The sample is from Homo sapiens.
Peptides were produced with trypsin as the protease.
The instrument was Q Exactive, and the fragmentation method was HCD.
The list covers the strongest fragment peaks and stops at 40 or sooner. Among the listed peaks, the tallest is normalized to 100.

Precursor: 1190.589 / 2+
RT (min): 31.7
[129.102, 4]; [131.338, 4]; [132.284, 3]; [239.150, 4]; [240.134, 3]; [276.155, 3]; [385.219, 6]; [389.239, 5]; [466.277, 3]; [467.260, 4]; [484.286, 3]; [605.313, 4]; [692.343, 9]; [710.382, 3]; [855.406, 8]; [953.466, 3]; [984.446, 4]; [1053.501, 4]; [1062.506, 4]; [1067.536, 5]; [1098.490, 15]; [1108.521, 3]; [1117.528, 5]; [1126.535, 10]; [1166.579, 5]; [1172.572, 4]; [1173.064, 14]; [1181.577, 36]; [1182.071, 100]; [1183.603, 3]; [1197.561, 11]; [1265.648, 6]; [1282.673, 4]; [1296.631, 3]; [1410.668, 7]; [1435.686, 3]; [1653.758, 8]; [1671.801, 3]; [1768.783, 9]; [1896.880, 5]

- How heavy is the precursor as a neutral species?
  The m/z less the proton mass (1.00728), all multiplied by 2, is 2379.163 Da.

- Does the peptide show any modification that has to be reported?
  Negative.

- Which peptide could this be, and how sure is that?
  QKQVKDNENVVNEYSSELEK
Confidence: 99%

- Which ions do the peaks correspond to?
  276.155	y2
389.239	y3
605.313	y5
692.343	y6
855.406	y7
984.446	y8
1098.490	y9
1197.561	y10
1296.631	y11
1410.668	y12
1653.758	y14
1768.783	y15
1896.880	y16
1062.506	y18++
385.219	b3
484.286	b4
1183.603	b10
1282.673	b11
1117.528	b19++
129.102	y1-H2O
1053.501	y18-H2O++
239.150	b2-H2O
240.134	b2-NH3
466.277	b4-H2O
467.260	b4-NH3
710.382	b6-NH3
953.466	b8-NH3
1166.579	b10-NH3
1265.648	b11-NH3
1671.801	b14-NH3
1108.521	b19-H2O++
1181.577	parent-H2O++
1182.071	parent-NH3++

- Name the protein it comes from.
  Fibrinogen beta chain (FGB, P02675), residues 159 to 178.

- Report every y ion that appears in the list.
  y2, y3, y5, y6, y7, y8, y9, y10, y11, y12, y14, y15, y16 and y18.

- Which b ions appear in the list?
  b3, b4, b10, b11 and b19.